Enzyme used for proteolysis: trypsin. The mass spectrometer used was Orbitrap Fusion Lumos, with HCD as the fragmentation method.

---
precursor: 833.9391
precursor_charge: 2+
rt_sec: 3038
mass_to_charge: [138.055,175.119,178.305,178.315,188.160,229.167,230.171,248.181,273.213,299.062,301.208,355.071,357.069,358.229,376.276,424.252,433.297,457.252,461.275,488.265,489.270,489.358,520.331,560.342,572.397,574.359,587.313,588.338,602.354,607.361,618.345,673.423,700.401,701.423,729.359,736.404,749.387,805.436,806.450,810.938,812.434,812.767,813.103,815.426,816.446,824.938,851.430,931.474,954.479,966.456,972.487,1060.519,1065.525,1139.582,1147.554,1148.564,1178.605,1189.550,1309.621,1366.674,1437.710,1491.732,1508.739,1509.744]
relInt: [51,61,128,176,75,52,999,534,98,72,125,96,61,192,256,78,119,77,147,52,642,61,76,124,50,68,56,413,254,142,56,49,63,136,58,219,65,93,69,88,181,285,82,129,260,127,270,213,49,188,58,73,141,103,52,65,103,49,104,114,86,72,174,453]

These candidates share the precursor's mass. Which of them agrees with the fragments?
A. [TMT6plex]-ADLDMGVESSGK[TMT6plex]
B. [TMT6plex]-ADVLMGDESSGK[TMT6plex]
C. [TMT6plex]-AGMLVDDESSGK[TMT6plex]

C
Matched b and y fragment ions: 10 for A, 12 for B and 19 for C.

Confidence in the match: secure
Assigned peaks: 230.171 tag ion; 273.213 a1; 301.208 b1; 358.229 b2; 376.276 y1; 433.297 y2; 461.275 a3; 489.270 b3; 520.331 y3; 574.359 a4; 602.354 b4; 607.361 y4; 673.423 a5; 701.423 b5; 736.404 y5; 816.446 b6; 824.938 prec-H2O^2; 851.430 y6; 931.474 b7; 966.456 y7; 1060.519 b8; 1065.525 y8; 1147.554 b9; 1148.564 b9 iso1; 1178.605 y9; 1366.674 y11